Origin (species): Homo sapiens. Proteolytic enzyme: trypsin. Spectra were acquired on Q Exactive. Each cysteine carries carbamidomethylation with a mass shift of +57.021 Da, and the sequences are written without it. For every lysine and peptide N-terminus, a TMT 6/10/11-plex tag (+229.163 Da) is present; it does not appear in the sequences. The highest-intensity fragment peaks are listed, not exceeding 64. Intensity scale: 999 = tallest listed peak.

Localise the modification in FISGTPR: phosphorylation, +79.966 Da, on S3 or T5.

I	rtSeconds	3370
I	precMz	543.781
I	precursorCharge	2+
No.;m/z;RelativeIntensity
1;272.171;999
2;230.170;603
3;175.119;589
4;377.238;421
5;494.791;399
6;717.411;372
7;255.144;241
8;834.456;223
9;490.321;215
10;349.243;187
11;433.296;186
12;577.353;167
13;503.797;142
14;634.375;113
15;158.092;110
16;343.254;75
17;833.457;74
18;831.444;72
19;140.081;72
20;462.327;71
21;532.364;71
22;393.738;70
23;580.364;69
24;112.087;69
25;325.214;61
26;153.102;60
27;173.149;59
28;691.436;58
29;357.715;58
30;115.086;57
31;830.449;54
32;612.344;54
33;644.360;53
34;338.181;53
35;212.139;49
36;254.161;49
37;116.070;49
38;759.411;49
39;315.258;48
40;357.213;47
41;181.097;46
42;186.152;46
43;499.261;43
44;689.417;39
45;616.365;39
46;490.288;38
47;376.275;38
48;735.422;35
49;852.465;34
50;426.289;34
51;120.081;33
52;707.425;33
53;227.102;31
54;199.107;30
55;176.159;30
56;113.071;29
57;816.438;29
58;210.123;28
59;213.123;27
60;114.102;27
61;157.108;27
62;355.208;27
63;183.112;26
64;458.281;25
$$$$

Take b3 at 577.353 and b4 at 634.375: this evidence fits T5 and not S3. Answer: T5 (FISGT(+79.97)PR).

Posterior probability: 99%
Ion assignments: y2 at 272.17; intact tag at 230.17; y1 at 175.12; b1 at 377.24; precursor-H3PO4^2+ at 494.79; b5-H3PO4 at 717.41; y2-NH3 at 255.14; b2 at 490.32; a1 at 349.24; b3 at 577.35; b4 at 634.38; y1-NH3 at 158.09; a2 at 462.33; imm. R-NH3 at 112.09; y6-H3PO4 at 612.34; y2-H2O at 254.16; y5-H3PO4 at 499.26; b4-H2O at 616.37; imm. F at 120.08; y1-H2O at 157.11; y3-H3PO4 at 355.21